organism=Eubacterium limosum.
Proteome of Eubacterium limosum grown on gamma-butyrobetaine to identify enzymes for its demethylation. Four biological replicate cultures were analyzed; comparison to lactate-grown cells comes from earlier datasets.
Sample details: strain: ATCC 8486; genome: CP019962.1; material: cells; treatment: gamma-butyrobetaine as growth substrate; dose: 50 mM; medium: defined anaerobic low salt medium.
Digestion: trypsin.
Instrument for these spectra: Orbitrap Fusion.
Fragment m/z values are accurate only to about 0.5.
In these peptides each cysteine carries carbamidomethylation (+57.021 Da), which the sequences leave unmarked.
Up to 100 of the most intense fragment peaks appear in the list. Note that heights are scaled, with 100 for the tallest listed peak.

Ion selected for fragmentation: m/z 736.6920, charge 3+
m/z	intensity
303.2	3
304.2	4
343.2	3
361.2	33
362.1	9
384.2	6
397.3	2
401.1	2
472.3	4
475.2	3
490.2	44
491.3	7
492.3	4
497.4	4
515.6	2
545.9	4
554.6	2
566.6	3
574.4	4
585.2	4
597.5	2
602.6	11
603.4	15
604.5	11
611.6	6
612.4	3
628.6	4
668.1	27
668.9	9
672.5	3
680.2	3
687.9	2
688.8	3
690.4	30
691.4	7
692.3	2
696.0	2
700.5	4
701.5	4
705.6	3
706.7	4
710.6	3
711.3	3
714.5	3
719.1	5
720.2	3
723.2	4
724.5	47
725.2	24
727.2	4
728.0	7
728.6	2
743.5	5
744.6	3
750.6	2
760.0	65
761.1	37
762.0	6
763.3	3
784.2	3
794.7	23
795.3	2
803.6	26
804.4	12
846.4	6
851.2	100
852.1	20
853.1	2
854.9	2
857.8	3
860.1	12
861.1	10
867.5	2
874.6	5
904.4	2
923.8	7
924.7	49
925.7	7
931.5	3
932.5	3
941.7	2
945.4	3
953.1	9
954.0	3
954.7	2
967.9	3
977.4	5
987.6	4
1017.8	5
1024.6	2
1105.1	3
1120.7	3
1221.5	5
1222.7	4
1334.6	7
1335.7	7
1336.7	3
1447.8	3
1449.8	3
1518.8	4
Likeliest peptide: AGAGAFVCGEETALIASLEGER (90%)
Modified residues: only the fixed ones | Formula: C93H150N26O34S | Precursor error: +0.6 ppm | Explained intensity: 62% | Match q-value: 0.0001 | Precursor neutral mass: 2207.054 Da
Ion assignments:
304.2: y2
361.2: y3
490.2: y4
603.4: y5
690.4: y6
987.6: y9
867.5: y16++
475.2: b6
574.4: b7
1221.5: b13
1334.6: b14
668.1: b14++
1447.8: b15
724.5: b15++
1518.8: b16
760.0: b16++
803.6: b17++
860.1: b18++
924.7: b19++
953.1: b20++
343.2: y3-H2O
794.7: b17-H2O++
851.2: b18-H2O++
602.6: b13-H2O++ or b13-NH3++
362.1: y3 M+1
491.3: y4 M+1
691.4: y6 M+1
1222.7: b13 M+1
1335.7: b14 M+1